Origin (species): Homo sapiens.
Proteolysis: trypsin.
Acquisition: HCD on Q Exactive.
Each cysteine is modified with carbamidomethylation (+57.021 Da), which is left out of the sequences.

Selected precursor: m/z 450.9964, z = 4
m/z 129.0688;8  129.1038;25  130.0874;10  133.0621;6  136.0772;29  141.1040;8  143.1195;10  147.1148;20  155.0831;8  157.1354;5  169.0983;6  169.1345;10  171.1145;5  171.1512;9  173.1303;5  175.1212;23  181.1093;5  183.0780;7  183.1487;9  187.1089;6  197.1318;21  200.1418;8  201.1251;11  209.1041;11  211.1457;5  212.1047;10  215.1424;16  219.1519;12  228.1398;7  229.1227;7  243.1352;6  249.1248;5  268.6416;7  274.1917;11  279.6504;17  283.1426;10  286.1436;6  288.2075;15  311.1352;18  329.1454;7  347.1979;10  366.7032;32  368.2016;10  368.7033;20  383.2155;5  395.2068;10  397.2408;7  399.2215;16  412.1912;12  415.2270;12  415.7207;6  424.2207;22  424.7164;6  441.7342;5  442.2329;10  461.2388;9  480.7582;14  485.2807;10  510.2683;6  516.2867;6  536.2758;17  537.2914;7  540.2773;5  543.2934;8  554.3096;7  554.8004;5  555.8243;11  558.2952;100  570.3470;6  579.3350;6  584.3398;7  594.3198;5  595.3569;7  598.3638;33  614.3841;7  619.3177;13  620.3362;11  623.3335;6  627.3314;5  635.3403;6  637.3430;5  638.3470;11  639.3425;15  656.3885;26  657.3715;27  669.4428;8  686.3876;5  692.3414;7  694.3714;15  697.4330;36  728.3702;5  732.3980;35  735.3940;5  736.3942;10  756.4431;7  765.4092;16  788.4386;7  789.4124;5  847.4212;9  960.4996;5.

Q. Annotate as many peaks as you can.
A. y1 175.1212; b2-H2O 183.0780; y4++ 268.6416; y7+++ 283.1426; b3-H2O 311.1352; b3 329.1454; y6++ 366.7032; b4-H2O 424.2207; b4 442.2329; y8++ 480.7582; y4 536.2758; y9++ 537.2914; y11++ 594.3198; y5 635.3403; b8 728.3702; y6 732.3980; b15-H2O++ 736.3942; y7 847.4212; y8 960.4996

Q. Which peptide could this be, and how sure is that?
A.
- EAQIATGGIIDPVHSHR (99%)

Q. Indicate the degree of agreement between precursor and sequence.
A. Calculation gives m/z 450.9892, hence an error of +15.9 ppm.

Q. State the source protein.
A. Plectin (PLEC, Q15149), residues 3603 to 3619; number of other genes with the same peptide: 1.